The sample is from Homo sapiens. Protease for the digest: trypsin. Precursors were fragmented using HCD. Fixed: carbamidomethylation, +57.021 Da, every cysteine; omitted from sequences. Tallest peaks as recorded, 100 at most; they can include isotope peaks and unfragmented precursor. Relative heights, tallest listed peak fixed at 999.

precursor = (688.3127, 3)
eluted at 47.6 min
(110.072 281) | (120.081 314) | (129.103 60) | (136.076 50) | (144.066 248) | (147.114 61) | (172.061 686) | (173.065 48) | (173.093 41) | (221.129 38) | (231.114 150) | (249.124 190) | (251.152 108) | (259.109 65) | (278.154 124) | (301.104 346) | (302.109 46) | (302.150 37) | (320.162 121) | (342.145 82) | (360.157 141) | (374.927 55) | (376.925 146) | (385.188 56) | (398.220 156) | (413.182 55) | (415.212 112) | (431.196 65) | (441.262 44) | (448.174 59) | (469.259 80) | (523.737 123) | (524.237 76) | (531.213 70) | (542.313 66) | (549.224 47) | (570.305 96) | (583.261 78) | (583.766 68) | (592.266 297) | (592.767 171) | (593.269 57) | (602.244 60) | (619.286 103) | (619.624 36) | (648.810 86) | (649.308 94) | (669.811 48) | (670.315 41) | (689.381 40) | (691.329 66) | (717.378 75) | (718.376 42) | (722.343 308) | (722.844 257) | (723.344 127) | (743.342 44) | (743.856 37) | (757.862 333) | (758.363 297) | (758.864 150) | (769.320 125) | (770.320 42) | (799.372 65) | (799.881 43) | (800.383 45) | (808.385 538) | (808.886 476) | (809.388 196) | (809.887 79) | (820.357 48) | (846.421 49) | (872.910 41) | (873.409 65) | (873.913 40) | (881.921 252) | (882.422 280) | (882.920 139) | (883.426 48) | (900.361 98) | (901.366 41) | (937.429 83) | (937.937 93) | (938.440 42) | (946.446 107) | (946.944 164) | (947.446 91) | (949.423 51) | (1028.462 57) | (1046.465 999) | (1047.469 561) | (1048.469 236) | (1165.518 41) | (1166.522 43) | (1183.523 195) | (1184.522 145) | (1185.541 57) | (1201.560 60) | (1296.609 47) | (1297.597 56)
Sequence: [Acetyl]-EEFTAFLHPEEFEHMK - almost certain
Mods: acetylation on the N-terminus; Molecular formula: C95H131N21O29S; Calculated mass: 2061.9142 Da; Precursor mass error: +1.0 ppm; Explained intensity: 85%; Backbone bonds with an ion: 12 of 15; Protein's organism: Homo sapiens; Precursor neutral mass: 2061.916 Da; Residues whose order the peaks leave open: P9-E11, F12-E13
Explained peaks:
mz,ion
147.114,y1
278.154,y2
415.212,y3
691.329,y5
1046.465,y8
523.737,y8++
1183.523,y9
592.266,y9++
1296.609,y10
648.810,y10++
722.343,y11++
757.862,y12++
808.385,y13++
881.921,y14++
946.446,y15++
172.061,b1
301.104,b2
448.174,b3
549.224,b4
129.103,y1-H2O
1028.462,y8-H2O
1165.518,y9-H2O
583.261,y9-H2O++
872.910,y14-H2O++
873.409,y14-NH3++
937.429,y15-H2O++
531.213,b4-H2O
602.244,b5-H2O
144.066,a1
173.093,internal TA
221.129,internal FT-CO
231.114,internal FT-H2O
249.124,internal FT
251.152,internal LH
302.150,internal FTA-H2O
320.162,internal FTA
398.220,internal FLH
469.259,internal AFLH
769.320,internal PEEFEH
110.072,Imm-H
120.081,Imm-F
173.065,b1 M+1
302.109,b2 M+1
524.237,y8++ M+1
583.766,y9-H2O++ M+1
592.767,y9++ M+1
593.269,y9++ M+2
649.308,y10++ M+1
722.844,y11++ M+1
723.344,y11++ M+2
758.363,y12++ M+1
758.864,y12++ M+2
770.320,internal PEEFEH M+1
808.886,y13++ M+1
809.388,y13++ M+2
809.887,y13++ M+3
873.913,y14-NH3++ M+1
882.422,y14++ M+1
882.920,y14++ M+2
883.426,y14++ M+3
937.937,y15-H2O++ M+1
938.440,y15-H2O++ M+2
946.944,y15++ M+1
947.446,y15++ M+2
1047.469,y8 M+1
1048.469,y8 M+2
1166.522,y9-H2O M+1
1184.522,y9 M+1